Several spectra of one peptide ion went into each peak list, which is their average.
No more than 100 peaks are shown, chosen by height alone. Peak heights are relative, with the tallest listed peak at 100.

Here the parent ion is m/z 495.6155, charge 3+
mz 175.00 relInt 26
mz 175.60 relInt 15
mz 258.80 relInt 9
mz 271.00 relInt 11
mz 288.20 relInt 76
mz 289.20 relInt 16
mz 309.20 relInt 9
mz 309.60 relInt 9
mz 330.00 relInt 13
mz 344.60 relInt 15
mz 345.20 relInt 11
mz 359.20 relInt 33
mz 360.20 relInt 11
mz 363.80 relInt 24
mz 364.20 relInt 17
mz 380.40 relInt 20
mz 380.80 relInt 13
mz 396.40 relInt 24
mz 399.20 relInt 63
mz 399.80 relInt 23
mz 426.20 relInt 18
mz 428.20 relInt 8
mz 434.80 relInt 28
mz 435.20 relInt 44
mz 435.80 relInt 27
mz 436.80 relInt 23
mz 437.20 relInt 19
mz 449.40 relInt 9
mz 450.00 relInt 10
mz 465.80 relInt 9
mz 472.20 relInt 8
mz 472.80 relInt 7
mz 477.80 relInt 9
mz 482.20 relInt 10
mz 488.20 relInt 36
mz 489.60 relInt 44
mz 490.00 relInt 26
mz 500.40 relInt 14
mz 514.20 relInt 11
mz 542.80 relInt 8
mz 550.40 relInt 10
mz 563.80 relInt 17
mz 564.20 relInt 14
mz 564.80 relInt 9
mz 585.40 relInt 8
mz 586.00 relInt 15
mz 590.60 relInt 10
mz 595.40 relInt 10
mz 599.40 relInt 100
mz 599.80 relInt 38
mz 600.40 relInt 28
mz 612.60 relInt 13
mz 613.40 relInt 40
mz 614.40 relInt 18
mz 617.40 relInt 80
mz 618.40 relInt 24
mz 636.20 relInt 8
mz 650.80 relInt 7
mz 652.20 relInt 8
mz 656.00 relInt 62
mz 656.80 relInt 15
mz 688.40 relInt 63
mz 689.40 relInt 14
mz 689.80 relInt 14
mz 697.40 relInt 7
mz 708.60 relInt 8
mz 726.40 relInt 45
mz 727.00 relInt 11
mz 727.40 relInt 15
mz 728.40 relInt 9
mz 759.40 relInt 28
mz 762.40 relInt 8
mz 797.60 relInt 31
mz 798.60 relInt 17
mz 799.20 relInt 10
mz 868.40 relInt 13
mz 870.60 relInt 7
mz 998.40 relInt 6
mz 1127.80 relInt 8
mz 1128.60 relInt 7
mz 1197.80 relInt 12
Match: LASDLLLAAEEAIR
Confidence: very high
Formula: C65H113N17O22
Calculated mass: 1483.8246 Da
Matched intensity: 59%
Bonds covered: 10 of 13
Order not shown by the fragments: L1-A2, S3-L5
Matched peaks: y1 = 175.00 | y2 = 288.20 | y5^2+ = 309.20 | y3 = 359.20 | y3 13C = 360.20 | b7^2+ = 363.80 | y7^2+ = 380.40 | b8^2+ = 399.20 | b9^2+ = 435.20 | y8^2+ = 437.20 | a5 = 472.20 | y4 = 488.20 | prec-H2O^3+ = 489.60 | b5 = 500.40 | b11^2+ = 563.80 | a6 = 585.40 | b12^2+ = 599.40 | b6 = 613.40 | b6 13C = 614.40 | y5 = 617.40 | y5 13C = 618.40 | y12^2+ = 650.80 | b13^2+ = 656.00 | y6 = 688.40 | y6 13C = 689.40 | b7 = 726.40 | y7 = 759.40 | b8 = 797.60 | b8 13C = 798.60

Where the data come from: The biological material was derived from Danio rerio. Fragmentation method: CID. MS2 resolution: low (0.5 m/z tolerance).